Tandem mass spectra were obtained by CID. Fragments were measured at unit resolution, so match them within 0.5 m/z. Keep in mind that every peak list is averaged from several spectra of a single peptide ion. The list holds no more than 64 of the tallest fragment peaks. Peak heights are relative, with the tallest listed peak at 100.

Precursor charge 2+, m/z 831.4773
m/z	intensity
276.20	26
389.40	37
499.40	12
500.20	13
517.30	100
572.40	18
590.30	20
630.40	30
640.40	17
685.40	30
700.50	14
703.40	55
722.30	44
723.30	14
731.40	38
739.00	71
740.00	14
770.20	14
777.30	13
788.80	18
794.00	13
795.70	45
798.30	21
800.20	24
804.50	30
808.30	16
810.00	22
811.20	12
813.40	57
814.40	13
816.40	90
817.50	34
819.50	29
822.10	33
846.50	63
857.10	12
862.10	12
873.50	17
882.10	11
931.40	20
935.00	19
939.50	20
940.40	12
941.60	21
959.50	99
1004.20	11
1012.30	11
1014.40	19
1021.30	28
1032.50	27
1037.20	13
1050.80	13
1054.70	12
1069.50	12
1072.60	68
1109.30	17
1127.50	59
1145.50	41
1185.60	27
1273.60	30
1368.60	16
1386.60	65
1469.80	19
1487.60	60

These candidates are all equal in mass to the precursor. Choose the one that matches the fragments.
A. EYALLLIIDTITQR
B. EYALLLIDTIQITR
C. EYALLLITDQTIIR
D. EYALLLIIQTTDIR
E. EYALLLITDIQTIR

Best fit: B
Matched ions (b and y): 11 for A, 19 for B, 11 for C, 9 for D and 15 for E.

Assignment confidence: almost certain, 99%
Annotated peaks: 276.20: y2, 389.40: y3, 500.20: y4-NH3, 517.30: y4, 572.40: b5-H2O, 590.30: b5, 630.40: y5, 685.40: b6-H2O or y12²⁺, 703.40: b6, 731.40: y6, 798.30: b7-H2O, 816.40: b7, 817.50: b7+i, 822.10: p-H2O²⁺, 846.50: y7, 931.40: b8, 959.50: y8, 1014.40: b9-H2O, 1032.50: b9, 1072.60: y9, 1127.50: b10-H2O, 1145.50: b10, 1185.60: y10, 1273.60: b11, 1368.60: b12-H2O, 1386.60: b12, 1469.80: b13-H2O, 1487.60: b13